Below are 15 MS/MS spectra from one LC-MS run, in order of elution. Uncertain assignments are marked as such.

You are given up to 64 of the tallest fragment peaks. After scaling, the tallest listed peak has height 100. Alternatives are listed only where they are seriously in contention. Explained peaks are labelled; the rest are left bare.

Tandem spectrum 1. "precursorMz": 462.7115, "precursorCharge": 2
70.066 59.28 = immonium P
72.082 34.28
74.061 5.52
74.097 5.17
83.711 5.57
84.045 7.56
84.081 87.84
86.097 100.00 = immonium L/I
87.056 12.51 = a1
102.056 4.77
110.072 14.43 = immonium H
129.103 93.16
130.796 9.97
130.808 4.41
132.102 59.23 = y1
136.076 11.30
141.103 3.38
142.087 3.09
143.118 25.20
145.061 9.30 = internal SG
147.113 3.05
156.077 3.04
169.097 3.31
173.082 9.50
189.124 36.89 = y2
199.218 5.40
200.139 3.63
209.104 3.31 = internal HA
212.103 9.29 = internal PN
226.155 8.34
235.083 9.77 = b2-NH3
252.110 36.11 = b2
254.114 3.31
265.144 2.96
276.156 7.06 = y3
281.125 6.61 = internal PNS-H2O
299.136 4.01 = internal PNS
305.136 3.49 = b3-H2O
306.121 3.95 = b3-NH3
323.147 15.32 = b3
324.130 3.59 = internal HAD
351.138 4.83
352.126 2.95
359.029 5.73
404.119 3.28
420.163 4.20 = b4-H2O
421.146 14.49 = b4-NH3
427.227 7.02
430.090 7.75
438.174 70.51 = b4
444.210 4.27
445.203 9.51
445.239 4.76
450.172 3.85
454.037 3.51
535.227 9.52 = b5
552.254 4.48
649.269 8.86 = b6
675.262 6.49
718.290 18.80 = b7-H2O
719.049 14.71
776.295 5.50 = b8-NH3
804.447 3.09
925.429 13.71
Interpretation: NHADPNSGL (prob. 99%)
Formula: C37H57N13O15; Theoretical neutral mass: 923.4097 Da; Mass error: -1.4 ppm; Explained intensity: 54%

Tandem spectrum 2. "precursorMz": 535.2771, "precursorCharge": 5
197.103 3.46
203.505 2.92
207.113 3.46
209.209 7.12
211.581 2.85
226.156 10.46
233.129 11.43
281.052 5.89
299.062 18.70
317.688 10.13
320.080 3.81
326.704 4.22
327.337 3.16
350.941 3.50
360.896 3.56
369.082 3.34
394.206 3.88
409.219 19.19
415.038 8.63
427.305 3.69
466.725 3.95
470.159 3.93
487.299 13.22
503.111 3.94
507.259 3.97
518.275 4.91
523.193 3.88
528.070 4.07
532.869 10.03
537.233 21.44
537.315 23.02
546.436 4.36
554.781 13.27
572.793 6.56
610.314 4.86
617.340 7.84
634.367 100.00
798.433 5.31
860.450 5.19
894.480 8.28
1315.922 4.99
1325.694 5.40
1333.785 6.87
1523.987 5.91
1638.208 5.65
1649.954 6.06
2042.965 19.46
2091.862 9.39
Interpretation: no confident match

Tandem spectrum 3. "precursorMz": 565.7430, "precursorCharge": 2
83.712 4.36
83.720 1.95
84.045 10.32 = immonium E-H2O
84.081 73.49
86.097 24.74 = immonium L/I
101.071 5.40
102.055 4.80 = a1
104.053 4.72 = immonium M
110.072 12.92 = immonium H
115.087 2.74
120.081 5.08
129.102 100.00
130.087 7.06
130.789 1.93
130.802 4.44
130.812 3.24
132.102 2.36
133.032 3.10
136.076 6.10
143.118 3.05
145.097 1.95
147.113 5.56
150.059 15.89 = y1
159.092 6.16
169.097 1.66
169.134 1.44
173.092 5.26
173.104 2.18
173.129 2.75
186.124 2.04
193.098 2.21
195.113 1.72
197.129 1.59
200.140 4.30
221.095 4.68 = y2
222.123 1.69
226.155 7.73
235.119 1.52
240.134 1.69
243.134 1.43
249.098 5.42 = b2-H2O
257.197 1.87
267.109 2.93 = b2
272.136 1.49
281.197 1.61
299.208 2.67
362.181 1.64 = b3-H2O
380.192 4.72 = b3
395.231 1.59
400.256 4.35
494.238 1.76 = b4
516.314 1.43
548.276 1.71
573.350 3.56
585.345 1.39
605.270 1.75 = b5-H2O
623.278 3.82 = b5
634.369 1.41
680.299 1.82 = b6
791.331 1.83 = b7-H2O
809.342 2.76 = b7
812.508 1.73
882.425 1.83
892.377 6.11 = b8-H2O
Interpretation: EHINEGETAM (prob. 99%)
Formula: C45H71N13O19S; Theoretical neutral mass: 1129.4710 Da; Mass error: +0.4 ppm; Explained intensity: 27%

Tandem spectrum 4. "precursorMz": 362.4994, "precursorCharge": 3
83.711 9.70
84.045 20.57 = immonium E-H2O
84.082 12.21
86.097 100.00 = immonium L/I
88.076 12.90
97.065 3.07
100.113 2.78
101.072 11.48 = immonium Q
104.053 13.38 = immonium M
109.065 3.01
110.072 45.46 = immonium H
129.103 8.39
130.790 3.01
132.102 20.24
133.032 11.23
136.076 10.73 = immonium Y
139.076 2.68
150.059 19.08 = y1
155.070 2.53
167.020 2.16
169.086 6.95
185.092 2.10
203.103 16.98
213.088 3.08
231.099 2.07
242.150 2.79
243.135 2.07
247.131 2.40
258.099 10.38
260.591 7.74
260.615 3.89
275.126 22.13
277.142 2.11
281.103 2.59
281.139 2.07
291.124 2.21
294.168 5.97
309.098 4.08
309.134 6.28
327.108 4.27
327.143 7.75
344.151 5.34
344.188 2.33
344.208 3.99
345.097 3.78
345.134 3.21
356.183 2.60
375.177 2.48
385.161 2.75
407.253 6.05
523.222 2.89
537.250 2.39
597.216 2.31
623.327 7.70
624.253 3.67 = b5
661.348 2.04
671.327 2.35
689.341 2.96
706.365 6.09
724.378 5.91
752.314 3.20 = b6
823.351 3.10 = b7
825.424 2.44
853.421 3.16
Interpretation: YHHGEQALM (prob. 65%)

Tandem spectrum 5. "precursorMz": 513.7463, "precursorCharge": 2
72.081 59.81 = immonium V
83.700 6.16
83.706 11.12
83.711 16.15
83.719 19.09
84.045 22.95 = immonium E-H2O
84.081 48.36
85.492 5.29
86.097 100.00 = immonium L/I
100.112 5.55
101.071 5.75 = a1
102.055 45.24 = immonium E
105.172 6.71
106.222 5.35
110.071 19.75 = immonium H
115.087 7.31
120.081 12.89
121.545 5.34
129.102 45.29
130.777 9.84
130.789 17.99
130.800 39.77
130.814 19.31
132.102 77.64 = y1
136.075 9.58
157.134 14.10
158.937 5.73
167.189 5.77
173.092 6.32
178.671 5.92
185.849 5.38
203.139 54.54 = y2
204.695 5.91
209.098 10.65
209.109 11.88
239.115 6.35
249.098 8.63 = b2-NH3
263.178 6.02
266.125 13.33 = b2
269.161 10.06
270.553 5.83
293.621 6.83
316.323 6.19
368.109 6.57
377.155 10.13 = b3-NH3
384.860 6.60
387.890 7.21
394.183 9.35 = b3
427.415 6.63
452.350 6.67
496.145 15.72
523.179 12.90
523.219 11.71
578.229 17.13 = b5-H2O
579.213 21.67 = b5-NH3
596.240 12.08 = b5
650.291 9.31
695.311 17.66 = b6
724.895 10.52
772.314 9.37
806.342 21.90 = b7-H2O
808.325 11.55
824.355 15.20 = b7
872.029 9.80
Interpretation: QHQSDVEAL (prob. 99%)
Formula: C42H67N13O17; Theoretical neutral mass: 1025.4778 Da; Mass error: +0.3 ppm; Explained intensity: 50%

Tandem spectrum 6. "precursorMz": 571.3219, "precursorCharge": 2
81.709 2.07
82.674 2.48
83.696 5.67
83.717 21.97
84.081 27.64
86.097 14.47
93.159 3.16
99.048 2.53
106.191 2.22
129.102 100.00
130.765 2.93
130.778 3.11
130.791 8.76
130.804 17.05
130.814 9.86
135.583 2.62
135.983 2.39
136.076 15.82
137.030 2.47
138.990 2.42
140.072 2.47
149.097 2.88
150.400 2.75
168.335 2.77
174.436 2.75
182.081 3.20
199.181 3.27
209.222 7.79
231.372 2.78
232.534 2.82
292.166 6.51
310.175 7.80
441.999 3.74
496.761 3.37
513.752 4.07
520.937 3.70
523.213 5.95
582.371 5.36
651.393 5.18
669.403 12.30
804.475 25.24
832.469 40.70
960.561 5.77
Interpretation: unidentified

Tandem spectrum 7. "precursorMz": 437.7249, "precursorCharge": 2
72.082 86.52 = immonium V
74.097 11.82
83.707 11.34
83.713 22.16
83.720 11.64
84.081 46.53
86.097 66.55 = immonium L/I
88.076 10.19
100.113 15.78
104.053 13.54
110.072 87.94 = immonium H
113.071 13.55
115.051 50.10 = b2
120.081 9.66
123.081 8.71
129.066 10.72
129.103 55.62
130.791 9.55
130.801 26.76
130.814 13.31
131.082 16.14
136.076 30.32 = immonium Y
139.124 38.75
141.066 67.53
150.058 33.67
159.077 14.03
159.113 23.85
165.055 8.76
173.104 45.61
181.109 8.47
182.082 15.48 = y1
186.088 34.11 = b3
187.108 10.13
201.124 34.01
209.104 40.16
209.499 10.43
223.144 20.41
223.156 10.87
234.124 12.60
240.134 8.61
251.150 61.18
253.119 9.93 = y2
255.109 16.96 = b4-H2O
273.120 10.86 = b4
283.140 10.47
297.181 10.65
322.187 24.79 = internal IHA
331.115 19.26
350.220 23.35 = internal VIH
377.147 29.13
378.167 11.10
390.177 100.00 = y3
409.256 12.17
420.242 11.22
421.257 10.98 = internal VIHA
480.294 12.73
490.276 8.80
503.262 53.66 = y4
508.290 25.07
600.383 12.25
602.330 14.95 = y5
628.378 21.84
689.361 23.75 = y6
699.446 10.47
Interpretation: GGASVIHAY (prob. 99%)
Formula: C39H59N11O12; Theoretical neutral mass: 873.4345 Da; Mass error: +0.9 ppm; Explained intensity: 41%

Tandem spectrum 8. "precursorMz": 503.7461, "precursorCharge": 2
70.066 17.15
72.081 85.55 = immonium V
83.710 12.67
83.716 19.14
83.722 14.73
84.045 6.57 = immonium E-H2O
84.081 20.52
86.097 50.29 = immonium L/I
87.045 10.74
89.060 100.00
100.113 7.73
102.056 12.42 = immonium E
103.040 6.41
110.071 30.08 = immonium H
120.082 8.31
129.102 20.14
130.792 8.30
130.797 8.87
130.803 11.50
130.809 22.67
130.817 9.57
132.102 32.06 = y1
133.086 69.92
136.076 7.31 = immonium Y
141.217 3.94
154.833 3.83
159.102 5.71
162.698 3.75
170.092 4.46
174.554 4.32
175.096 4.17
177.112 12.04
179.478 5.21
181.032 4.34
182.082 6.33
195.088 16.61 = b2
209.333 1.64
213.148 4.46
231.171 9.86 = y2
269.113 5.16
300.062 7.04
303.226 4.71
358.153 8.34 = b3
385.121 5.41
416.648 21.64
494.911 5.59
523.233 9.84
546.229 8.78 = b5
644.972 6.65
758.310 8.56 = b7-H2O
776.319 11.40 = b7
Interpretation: GHYSTTEVL (prob. 99%)
Formula: C44H67N11O16; Theoretical neutral mass: 1005.4767 Da; Mass error: +0.9 ppm; Explained intensity: 37%

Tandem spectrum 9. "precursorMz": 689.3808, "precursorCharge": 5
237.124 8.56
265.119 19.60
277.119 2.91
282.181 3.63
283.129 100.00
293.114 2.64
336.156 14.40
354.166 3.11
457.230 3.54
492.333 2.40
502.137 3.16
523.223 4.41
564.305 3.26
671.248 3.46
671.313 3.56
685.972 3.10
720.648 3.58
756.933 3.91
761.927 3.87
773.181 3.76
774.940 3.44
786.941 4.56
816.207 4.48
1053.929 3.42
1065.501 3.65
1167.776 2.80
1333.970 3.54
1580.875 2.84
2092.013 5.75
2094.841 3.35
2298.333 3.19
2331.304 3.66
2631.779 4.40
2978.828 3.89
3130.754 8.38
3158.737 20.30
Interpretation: none found

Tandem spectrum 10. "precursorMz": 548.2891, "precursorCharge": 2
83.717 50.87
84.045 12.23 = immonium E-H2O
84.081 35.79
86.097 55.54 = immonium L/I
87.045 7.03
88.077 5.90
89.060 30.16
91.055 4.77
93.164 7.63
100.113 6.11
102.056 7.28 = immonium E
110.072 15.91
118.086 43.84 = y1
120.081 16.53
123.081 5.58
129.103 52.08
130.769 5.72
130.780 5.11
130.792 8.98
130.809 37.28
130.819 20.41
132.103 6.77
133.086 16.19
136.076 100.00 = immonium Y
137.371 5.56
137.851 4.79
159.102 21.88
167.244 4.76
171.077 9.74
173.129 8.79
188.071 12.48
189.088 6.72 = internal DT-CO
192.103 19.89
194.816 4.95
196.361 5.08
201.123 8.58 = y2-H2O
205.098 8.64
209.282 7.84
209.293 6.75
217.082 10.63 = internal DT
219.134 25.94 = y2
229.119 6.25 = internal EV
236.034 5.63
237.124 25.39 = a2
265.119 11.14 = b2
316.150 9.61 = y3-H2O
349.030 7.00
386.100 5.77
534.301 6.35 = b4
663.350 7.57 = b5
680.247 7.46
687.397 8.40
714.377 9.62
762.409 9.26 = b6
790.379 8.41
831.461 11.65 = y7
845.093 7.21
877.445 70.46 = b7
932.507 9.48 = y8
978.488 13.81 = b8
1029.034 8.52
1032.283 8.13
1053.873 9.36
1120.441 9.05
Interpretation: YTLREVDTV (prob. 99%)
Formula: C48H78N12O17; Theoretical neutral mass: 1094.5608 Da; Mass error: +2.6 ppm; Explained intensity: 45%

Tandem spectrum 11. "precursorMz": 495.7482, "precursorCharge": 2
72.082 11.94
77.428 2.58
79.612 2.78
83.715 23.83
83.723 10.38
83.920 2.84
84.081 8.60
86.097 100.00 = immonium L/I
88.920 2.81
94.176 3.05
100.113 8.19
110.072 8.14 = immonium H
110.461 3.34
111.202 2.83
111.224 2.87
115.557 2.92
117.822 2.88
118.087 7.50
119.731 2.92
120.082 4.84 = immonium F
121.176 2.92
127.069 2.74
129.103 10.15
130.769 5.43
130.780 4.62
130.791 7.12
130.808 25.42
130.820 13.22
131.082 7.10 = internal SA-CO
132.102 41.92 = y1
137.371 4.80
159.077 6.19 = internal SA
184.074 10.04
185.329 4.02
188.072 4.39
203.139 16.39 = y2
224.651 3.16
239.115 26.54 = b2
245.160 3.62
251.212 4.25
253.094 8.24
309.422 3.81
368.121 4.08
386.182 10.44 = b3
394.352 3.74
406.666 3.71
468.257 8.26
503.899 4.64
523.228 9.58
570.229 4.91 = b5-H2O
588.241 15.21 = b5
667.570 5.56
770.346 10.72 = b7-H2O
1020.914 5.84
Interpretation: THFSDISAL (prob. 99%)
Formula: C44H67N11O15; Theoretical neutral mass: 989.4818 Da; Mass error: +0.0 ppm; Explained intensity: 49%

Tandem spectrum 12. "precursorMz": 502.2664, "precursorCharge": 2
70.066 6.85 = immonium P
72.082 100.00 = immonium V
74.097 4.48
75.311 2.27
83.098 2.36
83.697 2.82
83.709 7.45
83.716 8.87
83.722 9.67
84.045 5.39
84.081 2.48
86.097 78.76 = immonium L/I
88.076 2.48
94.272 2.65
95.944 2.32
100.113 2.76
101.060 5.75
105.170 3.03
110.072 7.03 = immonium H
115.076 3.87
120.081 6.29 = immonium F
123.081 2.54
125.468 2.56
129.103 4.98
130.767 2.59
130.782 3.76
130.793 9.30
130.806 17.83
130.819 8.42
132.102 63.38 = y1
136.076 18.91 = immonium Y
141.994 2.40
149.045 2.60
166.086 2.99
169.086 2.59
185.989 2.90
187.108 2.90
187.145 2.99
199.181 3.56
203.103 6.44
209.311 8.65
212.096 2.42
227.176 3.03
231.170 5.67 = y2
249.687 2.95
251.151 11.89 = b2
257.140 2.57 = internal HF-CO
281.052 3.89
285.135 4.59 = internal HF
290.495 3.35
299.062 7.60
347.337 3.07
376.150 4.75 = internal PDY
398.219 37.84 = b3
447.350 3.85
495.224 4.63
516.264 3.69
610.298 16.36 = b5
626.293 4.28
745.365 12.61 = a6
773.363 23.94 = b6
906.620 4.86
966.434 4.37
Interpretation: LHFPDYVL (prob. 95%)
Formula: C50H70N10O12; Theoretical neutral mass: 1002.5175 Da; Mass error: +0.8 ppm; Explained intensity: 66%

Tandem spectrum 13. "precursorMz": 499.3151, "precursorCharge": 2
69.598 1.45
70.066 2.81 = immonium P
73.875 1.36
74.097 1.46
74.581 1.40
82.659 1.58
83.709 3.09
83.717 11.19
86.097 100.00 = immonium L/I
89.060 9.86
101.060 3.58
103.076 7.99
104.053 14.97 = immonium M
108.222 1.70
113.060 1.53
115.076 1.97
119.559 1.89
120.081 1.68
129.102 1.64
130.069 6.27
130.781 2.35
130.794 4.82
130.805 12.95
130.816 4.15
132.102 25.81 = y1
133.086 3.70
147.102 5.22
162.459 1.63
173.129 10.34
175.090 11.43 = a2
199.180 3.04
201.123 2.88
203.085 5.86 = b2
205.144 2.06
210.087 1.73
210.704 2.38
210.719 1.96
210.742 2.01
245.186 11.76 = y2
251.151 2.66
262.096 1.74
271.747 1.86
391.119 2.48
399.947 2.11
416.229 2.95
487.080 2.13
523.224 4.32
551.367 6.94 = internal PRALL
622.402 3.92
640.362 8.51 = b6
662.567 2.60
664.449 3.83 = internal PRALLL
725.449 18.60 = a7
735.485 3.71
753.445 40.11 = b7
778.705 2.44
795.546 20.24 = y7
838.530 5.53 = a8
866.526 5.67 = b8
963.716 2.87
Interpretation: MAPRALLLL (prob. 65%)

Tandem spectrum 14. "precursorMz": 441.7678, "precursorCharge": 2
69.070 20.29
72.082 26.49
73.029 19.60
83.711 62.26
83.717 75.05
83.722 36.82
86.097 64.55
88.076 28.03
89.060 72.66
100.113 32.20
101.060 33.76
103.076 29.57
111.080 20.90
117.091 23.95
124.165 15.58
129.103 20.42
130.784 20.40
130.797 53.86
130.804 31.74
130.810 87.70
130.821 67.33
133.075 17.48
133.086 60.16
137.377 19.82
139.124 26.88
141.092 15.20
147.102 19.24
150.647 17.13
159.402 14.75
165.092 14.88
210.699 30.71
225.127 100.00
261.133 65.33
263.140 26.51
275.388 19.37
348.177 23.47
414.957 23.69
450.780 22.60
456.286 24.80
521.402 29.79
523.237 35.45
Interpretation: not identified

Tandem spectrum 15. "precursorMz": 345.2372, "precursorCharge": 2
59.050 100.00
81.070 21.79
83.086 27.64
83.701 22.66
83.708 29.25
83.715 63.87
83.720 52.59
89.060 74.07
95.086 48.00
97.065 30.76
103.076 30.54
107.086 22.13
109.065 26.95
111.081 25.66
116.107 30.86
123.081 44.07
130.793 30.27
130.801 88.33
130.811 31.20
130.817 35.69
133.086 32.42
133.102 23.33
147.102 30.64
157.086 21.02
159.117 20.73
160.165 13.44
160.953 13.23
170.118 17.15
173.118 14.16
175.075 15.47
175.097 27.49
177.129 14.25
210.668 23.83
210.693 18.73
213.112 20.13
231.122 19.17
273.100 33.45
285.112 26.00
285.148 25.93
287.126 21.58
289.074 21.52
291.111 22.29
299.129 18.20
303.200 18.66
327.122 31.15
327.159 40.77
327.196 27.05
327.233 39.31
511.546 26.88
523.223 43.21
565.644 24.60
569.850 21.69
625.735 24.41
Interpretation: no peptide assigned

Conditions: The sample originates from Homo sapiens. About 98 million thawed leukemic blasts were snap-frozen. MHC class I peptides were immunopurified and analysed by label-free LC-MS/MS on a Q Exactive HF, mostly in two technical replicates per sample. Sample details: material: leukemic blasts; clinical group: acute myeloid leukemia; extract: MHC class I peptides. These are peptides measured without any protease digest. Spectra were acquired on Q Exactive HF.